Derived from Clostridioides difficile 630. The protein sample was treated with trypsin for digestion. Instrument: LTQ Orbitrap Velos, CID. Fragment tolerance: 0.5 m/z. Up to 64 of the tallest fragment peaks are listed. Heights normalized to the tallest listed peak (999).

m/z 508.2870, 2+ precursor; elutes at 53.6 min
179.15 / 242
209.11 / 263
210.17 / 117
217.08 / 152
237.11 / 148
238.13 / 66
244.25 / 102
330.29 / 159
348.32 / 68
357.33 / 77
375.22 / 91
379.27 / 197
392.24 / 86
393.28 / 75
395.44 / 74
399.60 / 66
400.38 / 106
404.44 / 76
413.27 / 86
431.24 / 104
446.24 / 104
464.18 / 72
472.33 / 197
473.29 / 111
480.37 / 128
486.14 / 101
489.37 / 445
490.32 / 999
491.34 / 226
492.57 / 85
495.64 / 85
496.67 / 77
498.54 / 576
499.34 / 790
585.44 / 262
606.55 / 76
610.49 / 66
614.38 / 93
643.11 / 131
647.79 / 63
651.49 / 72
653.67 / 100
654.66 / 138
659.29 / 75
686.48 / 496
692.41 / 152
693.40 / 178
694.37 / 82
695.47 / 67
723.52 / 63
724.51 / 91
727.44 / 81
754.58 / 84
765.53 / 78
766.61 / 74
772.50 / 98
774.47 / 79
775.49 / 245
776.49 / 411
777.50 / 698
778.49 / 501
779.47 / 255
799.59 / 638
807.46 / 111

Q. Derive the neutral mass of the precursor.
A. The calculation (m/z − 1.00728) × 2 returns 1014.559 Da.

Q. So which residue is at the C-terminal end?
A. That is lysine (K).

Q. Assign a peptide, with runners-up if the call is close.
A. TDLTLDLPK
How sure: confident

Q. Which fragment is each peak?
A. b2+ = 217.08, y2+ = 244.25, b3+ = 330.29, y3+ = 357.33, y7++ = 400.38, b4-H2O+ = 413.27, b4+ = 431.24, y4+ = 472.33, parent-H2O++ = 499.34, y5+ = 585.44, b6+ = 659.29, y6+ = 686.48, b7+ = 772.50, y7+ = 799.59

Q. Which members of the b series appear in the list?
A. b2, b3, b4, b6 and b7.

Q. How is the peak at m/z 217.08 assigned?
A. The peak at m/z 217.08 comes from b2+, that is, the first 2 residues (TD), charge 1+.

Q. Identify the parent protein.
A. Aminopeptidase (CD630_35950, Q181J7), residues 216 to 224.